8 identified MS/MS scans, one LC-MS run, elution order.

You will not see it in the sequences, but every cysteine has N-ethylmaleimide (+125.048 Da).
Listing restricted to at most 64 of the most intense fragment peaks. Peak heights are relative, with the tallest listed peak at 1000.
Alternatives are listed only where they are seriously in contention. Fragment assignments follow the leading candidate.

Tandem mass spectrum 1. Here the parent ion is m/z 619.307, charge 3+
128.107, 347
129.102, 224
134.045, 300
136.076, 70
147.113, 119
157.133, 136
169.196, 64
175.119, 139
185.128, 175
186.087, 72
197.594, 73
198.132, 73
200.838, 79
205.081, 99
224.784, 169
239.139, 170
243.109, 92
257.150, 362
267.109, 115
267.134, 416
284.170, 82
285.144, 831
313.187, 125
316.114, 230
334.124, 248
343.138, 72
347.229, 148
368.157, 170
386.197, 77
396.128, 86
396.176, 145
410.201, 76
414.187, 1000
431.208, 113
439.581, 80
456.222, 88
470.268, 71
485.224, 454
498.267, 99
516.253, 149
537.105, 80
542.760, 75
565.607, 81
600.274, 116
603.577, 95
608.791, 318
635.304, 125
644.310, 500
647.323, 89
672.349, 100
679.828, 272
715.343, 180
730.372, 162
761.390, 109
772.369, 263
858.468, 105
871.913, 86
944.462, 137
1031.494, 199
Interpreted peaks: 147.113: y1, 284.170: y2, 431.208: y3, 672.349: y5, 944.462: y9, 1031.494: y10, 516.253: y10++, 608.791: y13++, 644.310: y14++, 679.828: y15++, 715.343: y16++, 772.369: y17++, 871.913: y19++, 185.128: b2, 313.187: b3, 498.267: b5, 129.102: y1-H2O, 542.760: y11-H2O++, 600.274: y13-NH3++, 635.304: y14-H2O++, 410.201: b4-NH3, 157.133: a2, 186.087: int. NA, 243.109: int. QN
Peptide candidates:
1) LAQNAAAGGASGGGTIQM[Oxidation]HK, 99%
Mods: oxidation on M18
Molecular formula: C75H126N26O27S
Matched intensity: 36%
Bond coverage: 13 of 19

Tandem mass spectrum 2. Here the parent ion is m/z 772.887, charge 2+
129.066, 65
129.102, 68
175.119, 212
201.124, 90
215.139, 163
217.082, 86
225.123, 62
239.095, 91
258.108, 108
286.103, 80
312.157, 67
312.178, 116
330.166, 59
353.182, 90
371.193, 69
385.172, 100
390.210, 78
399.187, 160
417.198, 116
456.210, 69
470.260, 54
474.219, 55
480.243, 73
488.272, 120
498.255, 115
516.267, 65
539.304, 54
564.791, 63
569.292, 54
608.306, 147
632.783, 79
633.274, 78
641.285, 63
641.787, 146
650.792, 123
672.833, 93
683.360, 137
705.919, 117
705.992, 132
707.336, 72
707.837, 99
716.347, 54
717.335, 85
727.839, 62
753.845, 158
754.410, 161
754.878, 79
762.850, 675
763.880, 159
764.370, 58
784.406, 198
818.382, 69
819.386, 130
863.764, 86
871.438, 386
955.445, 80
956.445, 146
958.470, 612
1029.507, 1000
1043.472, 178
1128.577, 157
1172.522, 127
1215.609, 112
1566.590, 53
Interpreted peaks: 175.119: y1, 312.178: y2, 539.304: y4, 683.360: y6, 784.406: y7, 871.438: y8, 958.470: y9, 1029.507: y10, 1128.577: y11, 564.791: y11++, 1215.609: y12, 608.306: y12++, 672.833: y13++, 716.347: y14++, 201.124: b2, 330.166: b3, 417.198: b4, 516.267: b5, 707.336: y14-H2O++, 707.837: y14-NH3++, 312.157: b3-H2O, 399.187: b4-H2O, 498.255: b5-H2O, 569.292: b6-H2O, 488.272: a5, 763.880: parent-H2O++, 764.370: parent-NH3++, 217.082: int. SE
Peptide candidates:
1) LSESVASSTGSNLHR, 99%
Mods: none
Molecular formula: C62H105N21O25
Matched intensity: 54%
Bond coverage: 12 of 14
Probable co-eluting peptide: ELQESHTCVTNR (2+, m/z 771.35): 371.193: b3, 390.210: y3, 717.335: y5, 818.382: y6, 955.445: y7

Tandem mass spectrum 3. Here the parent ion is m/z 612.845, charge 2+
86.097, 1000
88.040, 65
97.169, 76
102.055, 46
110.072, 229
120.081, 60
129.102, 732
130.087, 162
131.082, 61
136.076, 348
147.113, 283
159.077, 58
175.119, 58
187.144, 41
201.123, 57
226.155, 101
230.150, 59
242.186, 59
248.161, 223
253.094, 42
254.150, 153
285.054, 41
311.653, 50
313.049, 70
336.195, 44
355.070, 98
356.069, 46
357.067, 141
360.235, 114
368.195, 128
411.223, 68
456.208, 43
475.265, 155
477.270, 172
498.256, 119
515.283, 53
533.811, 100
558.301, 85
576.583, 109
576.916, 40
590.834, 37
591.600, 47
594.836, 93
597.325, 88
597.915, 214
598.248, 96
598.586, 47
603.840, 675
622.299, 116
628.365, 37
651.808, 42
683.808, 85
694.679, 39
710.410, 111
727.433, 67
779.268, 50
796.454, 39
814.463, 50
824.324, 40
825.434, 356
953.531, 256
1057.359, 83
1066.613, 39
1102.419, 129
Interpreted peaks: 147.113: y1, 248.161: y2, 411.223: y3, 498.256: y4, 597.325: y5, 710.410: y6, 825.434: y7, 953.531: y8, 477.270: y8++, 1066.613: y9, 533.811: y9++, 159.077: b2, 515.283: b5, 628.365: b6, 727.433: b7, 814.463: b8, 129.102: y1-H2O, 130.087: y1-NH3, 230.150: y2-H2O, 254.150: b3-H2O, 796.454: b8-H2O, 131.082: a2, 603.840: parent-H2O++, 242.186: int. IK, 86.097: Imm-L/I, 88.040: Imm-D, 136.076: Imm-Y
Peptide candidates:
1) GTIKDLVSYTK, 99%
Mods: none
Molecular formula: C55H93N13O18
Matched intensity: 65%
Bond coverage: 9 of 10
Probable co-eluting peptide: CEIHDTYDLM[Oxidation]DGRK (3+, m/z 612.93): 360.235: y3, 475.265: y4, 622.299: y5, 824.324: b6, 1102.419: b8

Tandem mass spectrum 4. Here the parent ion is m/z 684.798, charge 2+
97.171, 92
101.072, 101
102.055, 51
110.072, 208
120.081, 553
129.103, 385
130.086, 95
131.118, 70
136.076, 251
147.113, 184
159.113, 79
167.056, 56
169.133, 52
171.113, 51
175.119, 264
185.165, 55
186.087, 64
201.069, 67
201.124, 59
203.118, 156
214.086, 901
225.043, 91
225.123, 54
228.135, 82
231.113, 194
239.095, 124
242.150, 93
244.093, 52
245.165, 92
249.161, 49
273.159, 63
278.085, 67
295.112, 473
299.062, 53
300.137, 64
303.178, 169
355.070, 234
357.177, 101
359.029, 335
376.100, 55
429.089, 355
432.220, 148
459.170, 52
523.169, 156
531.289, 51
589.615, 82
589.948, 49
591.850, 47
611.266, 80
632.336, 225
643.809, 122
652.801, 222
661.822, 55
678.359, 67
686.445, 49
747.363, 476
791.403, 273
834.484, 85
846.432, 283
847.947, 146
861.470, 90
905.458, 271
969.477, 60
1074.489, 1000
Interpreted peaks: 175.119: y1, 303.178: y2, 432.220: y3, 531.289: y4, 632.336: y5, 747.363: y6, 846.432: y7, 1074.489: y8, 611.266: y9++, 295.112: b2, 523.169: b3, 231.113: b2-CH4SO, 459.170: b3-CH4SO, 652.801: parent-CH4SO++, 357.177: int. VEQ, 101.072: Imm-Q, 102.055: Imm-E, 120.081: Imm-F
Peptide candidates:
1) FM[Oxidation]CVDTVEQR, 99%
Mods: oxidation on M2
Molecular formula: C57H89N15O20S2
Matched intensity: 43%
Bond coverage: 9 of 9

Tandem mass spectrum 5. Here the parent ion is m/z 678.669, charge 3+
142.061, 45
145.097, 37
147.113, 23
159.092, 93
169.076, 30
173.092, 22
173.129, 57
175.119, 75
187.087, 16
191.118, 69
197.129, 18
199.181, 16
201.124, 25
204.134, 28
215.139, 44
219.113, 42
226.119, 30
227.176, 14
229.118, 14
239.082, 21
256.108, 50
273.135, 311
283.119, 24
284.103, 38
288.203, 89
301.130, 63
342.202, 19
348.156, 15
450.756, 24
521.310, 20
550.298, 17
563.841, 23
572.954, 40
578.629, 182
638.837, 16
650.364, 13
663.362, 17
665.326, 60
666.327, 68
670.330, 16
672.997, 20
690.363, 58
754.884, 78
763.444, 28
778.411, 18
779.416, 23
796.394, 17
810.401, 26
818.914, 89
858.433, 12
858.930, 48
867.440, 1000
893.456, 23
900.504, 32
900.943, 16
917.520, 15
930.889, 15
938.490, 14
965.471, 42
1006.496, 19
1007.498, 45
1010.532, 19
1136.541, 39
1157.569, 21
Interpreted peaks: 175.119: y1, 663.362: y5, 938.490: y7, 690.363: y11++, 754.884: y12++, 818.914: y13++, 867.440: y14++, 578.629: y14+++, 301.130: b2, 810.401: y13-NH3++, 858.433: y14-H2O++, 858.930: y14-NH3++, 283.119: b2-H2O, 284.103: b2-NH3, 273.135: a2, 672.997: parent-NH3+++, 201.124: int. VE-CO, 226.119: int. PQ, 229.118: int. VE, 159.092: Imm-W
Peptide candidates:
1) NWPQEGRVEFQNFQVR, 90%
Mods: none
Molecular formula: C91H132N28O26
Matched intensity: 63%
Bond coverage: 7 of 15

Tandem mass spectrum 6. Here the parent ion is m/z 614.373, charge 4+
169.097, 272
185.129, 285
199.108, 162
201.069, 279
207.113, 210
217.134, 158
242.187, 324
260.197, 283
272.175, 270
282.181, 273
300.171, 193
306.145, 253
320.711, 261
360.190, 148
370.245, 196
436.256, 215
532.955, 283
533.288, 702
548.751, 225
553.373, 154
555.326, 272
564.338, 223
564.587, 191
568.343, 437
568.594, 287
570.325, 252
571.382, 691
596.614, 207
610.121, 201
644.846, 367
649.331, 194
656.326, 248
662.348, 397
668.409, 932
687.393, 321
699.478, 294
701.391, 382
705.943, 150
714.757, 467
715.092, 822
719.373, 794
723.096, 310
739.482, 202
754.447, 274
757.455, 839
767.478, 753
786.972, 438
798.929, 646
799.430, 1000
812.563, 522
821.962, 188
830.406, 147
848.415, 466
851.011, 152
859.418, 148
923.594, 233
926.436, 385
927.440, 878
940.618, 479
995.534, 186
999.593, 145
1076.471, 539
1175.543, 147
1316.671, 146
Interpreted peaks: 260.197: y2, 571.382: y5, 699.478: y6, 812.563: y7, 940.618: y8, 786.972: y13++, 714.757: y18+++, 757.455: y19+++, 568.343: y19++++, 596.614: y20++++, 185.129: b2, 754.447: b7, 644.846: b11++, 701.391: b12++, 821.962: b14++, 242.187: y2-H2O, 553.373: y5-H2O, 923.594: y8-NH3, 610.121: parent-NH3++++, 370.245: int. QIK, 568.594: y19++++ isotope, 715.092: y18+++ isotope
Peptide candidates:
1) ALKAEQIKYENLLQLKPTILK, 99%
Mods: none
Molecular formula: C114H196N28O31
Matched intensity: 37%
Bond coverage: 12 of 20
Probable co-eluting peptide: GLREVLVCEGPEAFAK (3+, m/z 614.99): 436.256: y4, 555.326: b5, 662.348: y6, 668.409: b6, 719.373: y7, 767.478: b7, 848.415: y8, 995.534: b8, 1076.471: y9, 1175.543: y10

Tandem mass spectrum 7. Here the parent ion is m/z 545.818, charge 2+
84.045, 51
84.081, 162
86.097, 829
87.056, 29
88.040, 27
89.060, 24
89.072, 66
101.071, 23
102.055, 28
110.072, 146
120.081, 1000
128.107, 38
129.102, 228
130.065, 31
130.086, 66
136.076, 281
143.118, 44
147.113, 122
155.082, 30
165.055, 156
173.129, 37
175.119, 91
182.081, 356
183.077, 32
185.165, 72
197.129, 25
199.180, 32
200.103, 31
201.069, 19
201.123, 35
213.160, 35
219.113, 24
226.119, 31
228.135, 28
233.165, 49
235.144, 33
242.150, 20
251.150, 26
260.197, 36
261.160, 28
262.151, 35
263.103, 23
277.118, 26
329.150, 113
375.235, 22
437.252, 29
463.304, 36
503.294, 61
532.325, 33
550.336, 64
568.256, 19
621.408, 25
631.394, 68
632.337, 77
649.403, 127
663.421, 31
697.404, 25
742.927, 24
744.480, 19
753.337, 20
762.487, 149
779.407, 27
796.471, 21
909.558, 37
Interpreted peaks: 182.081: y1, 329.150: y2, 213.160: b2, 463.304: b4, 550.336: b5, 649.403: b6, 762.487: b7, 909.558: b8, 532.325: b5-H2O, 631.394: b6-H2O, 744.480: b7-H2O, 185.165: a2, 621.408: a6, 233.165: int. LF-CO, 251.150: int. LH, 261.160: int. LF, 437.252: int. LHSV, 86.097: Imm-L/I, 110.072: Imm-H, 120.081: Imm-F, 136.076: Imm-Y
Peptide candidates:
1) VILHSVLFY, 99%
Mods: none
Molecular formula: C55H83N11O12
Matched intensity: 64%
Bond coverage: 6 of 8

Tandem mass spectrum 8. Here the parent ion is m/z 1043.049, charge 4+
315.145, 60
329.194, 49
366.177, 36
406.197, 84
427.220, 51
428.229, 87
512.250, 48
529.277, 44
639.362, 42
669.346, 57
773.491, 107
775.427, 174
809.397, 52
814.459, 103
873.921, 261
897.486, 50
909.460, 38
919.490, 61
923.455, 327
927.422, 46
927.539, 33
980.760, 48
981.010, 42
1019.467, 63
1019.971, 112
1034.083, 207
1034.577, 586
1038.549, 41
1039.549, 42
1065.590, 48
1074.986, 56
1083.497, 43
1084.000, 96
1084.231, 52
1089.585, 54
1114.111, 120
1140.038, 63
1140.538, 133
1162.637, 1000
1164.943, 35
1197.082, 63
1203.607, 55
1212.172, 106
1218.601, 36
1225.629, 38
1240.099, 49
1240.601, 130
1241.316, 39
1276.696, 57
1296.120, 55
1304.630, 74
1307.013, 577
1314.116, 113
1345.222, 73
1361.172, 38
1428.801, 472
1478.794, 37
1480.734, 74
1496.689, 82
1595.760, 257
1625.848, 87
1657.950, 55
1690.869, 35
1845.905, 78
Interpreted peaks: 1478.794: y13, 1065.590: y19++, 1114.111: y20++, 1162.637: y21++, 775.427: y21+++, 1212.172: y22++, 1276.696: y23++, 1345.222: y24++, 1625.848: y29++, 1084.231: y29+++, 1164.943: y31+++, 1307.013: y35+++, 919.490: b8, 1218.601: b11, 1480.734: b13, 809.397: b14++, 873.921: b15++, 1845.905: b16, 923.455: b16++, 1038.549: parent-H2O++++, 366.177: int. VHE, 427.220: int. PTLD, 669.346: int. PTLDIE
Peptide candidates:
1) HLPTLDIEPSDYVHEVPPPGEIVRPPIQLGETYYAVK, 90%
Mods: none
Molecular formula: C193H294N46O57
Matched intensity: 47%
Bond coverage: 11 of 36

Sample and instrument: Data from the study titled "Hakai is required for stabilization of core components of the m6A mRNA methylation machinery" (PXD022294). organism=Drosophila melanogaster. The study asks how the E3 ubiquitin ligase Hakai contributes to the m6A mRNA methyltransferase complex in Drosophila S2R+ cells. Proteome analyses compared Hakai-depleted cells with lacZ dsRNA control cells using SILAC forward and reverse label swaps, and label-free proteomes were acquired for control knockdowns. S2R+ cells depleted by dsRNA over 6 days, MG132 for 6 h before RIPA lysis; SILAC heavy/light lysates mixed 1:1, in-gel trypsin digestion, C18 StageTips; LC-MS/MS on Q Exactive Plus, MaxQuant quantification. The sample: strain: S2R+; material: cells; genotype: control knockdown (lacZ dsRNA). Digestion: trypsin. Acquisition: HCD on Q Exactive Plus.